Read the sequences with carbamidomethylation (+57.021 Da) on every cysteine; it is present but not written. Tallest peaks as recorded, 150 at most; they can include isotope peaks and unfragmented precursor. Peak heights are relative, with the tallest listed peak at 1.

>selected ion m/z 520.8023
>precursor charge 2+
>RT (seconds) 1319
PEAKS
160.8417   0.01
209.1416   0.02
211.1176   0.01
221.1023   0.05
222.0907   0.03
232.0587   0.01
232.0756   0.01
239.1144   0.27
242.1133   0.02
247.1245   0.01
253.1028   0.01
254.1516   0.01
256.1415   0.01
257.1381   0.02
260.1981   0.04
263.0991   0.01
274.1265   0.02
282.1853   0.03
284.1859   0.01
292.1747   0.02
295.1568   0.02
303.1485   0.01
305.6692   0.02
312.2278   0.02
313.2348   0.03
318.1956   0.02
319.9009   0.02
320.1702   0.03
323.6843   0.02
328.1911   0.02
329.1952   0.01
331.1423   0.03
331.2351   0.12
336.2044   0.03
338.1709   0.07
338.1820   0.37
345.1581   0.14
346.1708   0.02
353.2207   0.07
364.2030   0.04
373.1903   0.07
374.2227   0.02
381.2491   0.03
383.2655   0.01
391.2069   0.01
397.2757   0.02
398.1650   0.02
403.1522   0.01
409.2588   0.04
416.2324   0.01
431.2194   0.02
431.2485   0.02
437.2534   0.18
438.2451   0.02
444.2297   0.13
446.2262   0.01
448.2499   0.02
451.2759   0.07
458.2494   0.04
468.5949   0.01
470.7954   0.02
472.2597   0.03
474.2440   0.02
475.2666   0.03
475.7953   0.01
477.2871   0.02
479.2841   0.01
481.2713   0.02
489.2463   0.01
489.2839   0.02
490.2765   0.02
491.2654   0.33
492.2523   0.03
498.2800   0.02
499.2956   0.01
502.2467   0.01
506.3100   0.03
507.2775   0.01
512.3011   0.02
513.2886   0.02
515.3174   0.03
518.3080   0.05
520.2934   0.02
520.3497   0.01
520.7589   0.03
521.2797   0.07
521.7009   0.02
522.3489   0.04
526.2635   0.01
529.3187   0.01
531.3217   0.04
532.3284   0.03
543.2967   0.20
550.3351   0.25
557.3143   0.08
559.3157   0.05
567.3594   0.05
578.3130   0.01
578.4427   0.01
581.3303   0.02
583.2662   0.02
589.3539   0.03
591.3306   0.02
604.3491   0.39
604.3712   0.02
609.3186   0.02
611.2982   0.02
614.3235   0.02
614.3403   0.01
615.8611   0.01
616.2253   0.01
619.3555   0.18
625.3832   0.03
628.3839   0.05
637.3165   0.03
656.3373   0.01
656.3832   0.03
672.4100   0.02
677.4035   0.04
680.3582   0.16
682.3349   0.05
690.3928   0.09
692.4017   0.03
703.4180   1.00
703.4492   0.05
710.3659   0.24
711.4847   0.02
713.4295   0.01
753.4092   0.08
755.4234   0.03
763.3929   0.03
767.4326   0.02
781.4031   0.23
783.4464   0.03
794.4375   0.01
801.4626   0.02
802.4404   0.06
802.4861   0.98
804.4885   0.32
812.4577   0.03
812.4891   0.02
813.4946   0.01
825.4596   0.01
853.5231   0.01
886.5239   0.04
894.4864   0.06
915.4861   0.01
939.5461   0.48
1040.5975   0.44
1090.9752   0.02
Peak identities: 211.12 a(2), 221.10 b(2)-H2O, 232.08 int(CA), 239.11 b(2), 260.20 y(2), 312.23 int(VVL), 320.17 b(3)-H2O, 331.24 y(3), 336.20 int(HVV), 338.18 b(3), 345.16 int(LCA), 373.19 int(VLC), 391.21 b(7)++, 409.26 a(4), 437.25 b(4), 444.23 int(VLCA), 472.26 int(VVLC), 491.27 y(4), 550.34 b(5), 604.35 y(5), 703.42 y(6), 710.37 b(6), 753.41 a(7), 763.39 b(7)-H2O, 781.40 b(7), 802.49 y(7), 894.49 b(8), 939.55 y(8), 1040.60 precursor
Assignment: THVVLCALK (confidence 0.99)
Mods: only the fixed ones
Cleavages seen: 8 of 8
Neutral mass: 1039.590 Da

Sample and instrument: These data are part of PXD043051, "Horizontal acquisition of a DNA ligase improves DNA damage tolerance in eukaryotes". This sample is of Adineta vaga origin. Experimental condition: material: whole animal soluble protein extract. Protease for the digest: trypsin. MS used: timsTOF Pro.